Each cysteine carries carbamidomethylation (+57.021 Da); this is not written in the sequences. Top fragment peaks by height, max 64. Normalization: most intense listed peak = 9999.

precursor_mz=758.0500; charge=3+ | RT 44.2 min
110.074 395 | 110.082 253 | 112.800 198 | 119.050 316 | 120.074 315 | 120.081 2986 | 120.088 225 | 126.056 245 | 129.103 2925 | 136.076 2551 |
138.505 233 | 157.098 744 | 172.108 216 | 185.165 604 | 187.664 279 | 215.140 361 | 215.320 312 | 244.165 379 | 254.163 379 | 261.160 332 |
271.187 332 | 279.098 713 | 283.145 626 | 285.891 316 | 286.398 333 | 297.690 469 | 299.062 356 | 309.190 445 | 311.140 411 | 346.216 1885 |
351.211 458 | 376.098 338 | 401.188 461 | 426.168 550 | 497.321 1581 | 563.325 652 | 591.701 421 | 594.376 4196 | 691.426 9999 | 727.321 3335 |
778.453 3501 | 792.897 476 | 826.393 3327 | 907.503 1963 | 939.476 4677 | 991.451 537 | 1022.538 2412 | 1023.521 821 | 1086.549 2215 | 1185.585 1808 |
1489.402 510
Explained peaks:
244.17  y2
497.32  y4
594.38  y5
297.69  y5 2+
691.43  y6
346.22  y6 2+
778.45  y7
907.50  y8
1022.54  y9
1185.59  y10
129.10  y1-H2O
254.16  int. PR
261.16  int. LF
279.10  int. YD
283.15  int. FY-CO
311.14  int. FY
426.17  int. FYD
120.08  F immonium
136.08  Y immonium
Proposed peptides:
#1 (ac)-GVLEGDDVLFYDESPPPRPK: fairly confident
Monoisotopic mass: 2271.1059 Da | Share of listed intensity explained: 62% | Precursor neutral mass: 2271.128 Da | Order not shown by the fragments: G1-F10, P17-R18, P19-K20

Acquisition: Species of origin: Homo sapiens. Digestion enzyme: trypsin. Fragmentation: HCD.